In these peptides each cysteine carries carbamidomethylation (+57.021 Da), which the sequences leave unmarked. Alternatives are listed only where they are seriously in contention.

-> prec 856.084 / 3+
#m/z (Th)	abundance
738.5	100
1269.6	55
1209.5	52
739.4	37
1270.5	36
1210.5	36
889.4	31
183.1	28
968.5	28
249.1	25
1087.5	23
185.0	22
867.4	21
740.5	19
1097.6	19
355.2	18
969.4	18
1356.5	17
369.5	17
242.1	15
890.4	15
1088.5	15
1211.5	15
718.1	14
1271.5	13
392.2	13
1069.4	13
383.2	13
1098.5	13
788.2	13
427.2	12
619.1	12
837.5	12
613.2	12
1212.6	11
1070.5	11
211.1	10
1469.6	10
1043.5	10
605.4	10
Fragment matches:
y(6): 738.5
y(11): 1269.6
y(6) isotope: 739.4
y(11) isotope: 1270.5
b(7): 889.4
y(8): 968.5
a(2): 249.1
b(9): 1087.5
y(1): 185.0
y(7): 867.4
y(9): 1097.6
b(7) isotope: 890.4
b(9) isotope: 1088.5
b(3): 392.2
b(9)-H2O: 1069.4
y(9) isotope: 1098.5
b(6): 788.2
y(3): 427.2
y(10): 1212.6
b(13): 1469.6
Proposed peptides: {"LYDMQHTPTPIGDETEPTIIER(+10)": 0.99}
PTMs: a heavy SILAC label on R22; Elemental formula: C105[13C]6H174N24[15N]4O39S; Calculated monoisotopic mass: 2565.2296 Da; Cleavages seen: 12 of 21; From protein: GATOR2 complex protein MIOS (MIOS, Q9NXC5); Protein positions: 295-316; Species: Homo sapiens

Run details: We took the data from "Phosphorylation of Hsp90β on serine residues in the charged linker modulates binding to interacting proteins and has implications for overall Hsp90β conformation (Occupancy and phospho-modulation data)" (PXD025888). Organism of origin: Homo sapiens. Spectra were acquired on Orbitrap Fusion. Expect fragment mass errors of up to 0.5 m/z.